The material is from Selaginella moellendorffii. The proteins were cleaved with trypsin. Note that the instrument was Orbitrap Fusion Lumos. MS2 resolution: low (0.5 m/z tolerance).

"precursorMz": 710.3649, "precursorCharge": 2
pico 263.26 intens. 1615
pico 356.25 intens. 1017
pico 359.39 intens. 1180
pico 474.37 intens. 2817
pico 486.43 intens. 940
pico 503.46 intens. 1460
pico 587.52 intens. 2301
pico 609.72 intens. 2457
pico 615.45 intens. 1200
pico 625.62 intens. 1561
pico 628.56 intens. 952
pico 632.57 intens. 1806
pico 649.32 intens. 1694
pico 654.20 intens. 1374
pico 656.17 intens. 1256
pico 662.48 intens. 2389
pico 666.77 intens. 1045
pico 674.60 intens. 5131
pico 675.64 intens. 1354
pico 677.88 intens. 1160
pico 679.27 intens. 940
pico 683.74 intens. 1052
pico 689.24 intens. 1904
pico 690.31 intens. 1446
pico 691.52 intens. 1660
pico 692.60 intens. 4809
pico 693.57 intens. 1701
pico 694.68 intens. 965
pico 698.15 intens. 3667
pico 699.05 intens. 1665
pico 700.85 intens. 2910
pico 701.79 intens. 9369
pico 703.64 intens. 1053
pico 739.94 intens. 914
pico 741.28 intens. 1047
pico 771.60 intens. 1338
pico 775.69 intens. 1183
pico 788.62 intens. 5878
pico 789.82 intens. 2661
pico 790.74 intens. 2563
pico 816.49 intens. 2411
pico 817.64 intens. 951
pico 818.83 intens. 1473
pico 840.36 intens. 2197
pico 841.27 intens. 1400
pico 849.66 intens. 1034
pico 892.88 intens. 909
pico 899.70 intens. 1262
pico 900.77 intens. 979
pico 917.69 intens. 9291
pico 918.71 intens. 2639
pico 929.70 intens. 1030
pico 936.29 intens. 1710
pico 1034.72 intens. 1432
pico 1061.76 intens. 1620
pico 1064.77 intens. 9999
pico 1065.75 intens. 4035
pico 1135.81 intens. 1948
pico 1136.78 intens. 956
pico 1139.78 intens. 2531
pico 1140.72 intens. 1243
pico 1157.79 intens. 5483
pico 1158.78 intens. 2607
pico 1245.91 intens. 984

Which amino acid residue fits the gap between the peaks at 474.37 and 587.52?
Between the peaks lies a gap of 113.15, matching leucine or isoleucine (L/I), for which the residue mass is 113.08.

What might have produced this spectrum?
1. IGNAFENSIDALR (very high, 99%)

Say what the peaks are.
359.39	y(3)
474.37	y(4)
587.52	y(5)
674.60	y(6)
788.62	y(7)
917.69	y(8)
1064.77	y(9)
1135.81	y(10)
625.62	y(11)++
654.20	y(12)++
356.25	b(4)
503.46	b(5)
632.57	b(6)
1061.76	b(10)
1245.91	b(12)
771.60	y(7)-NH3
899.70	y(8)-H2O
486.43	b(5)-NH3
615.45	b(6)-NH3
816.49	b(8)-NH3
929.70	b(9)-NH3
701.79	parent-H2O++
675.64	y(6) 13C
789.82	y(7) 13C
817.64	b(8)-NH3 13C
918.71	y(8) 13C
1065.75	y(9) 13C
1136.78	y(10) 13C

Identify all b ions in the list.
b4, b5, b6, b10 and b12.

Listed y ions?
y3, y4, y5, y6, y7, y8, y9, y10, y11 and y12.

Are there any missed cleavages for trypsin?
None present.

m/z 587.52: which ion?
Peak m/z 587.52 -> y(5): the last 5 residues (IDALR), charge 1+.